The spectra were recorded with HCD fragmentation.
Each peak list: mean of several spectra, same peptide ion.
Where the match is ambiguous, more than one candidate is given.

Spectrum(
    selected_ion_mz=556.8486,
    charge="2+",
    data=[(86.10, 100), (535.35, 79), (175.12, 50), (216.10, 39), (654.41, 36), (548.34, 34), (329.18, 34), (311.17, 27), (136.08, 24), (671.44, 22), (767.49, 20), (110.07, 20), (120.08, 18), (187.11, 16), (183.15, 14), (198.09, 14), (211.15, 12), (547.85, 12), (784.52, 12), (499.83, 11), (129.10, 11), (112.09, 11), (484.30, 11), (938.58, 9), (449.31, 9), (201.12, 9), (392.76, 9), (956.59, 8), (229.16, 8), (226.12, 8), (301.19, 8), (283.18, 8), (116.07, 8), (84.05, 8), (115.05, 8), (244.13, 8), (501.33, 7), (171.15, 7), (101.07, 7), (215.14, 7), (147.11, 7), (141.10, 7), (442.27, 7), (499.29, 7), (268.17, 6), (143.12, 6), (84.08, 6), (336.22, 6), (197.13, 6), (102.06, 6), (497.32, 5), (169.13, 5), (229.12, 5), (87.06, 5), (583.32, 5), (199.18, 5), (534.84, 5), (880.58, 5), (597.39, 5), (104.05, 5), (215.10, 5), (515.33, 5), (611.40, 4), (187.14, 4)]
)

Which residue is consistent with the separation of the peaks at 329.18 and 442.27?
Delta = 113.09; match: leucine or isoleucine (L/I) (residue mass 113.08).

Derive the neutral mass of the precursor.
Evaluating 2 × (m/z − 1.00728) gives 1111.683 Da.

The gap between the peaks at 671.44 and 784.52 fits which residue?
The gap amounts to 113.08; the matching residue is leucine or isoleucine (L/I) at residue mass 113.08.

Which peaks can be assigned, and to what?
imm L/I 86.10, y1 175.12, b2 216.10, y6-NH3 654.41, prec-NH3^2 548.34, b3 329.18, b3-H2O 311.17, y6 671.44, y7-NH3 767.49, b2-H2O 198.09, prec-H2O^2 547.85, y7 784.52, imm R-NH3 112.09, y4-NH3 484.30, b9 938.58, y8^2 449.31, y7^2 392.76, a3 301.19, y4 501.33, b4 442.27, b5 499.29, y6^2 336.22, y8-NH3 880.58, y5-NH3 597.39

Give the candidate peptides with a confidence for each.
AT[Carbamyl]LLGLGLRR - 99%

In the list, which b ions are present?
b2, b3, b4, b5 and b9.

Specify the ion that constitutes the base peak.
Ion imm L/I is the peak at m/z 86.10: the immonium ion of leucine or isoleucine.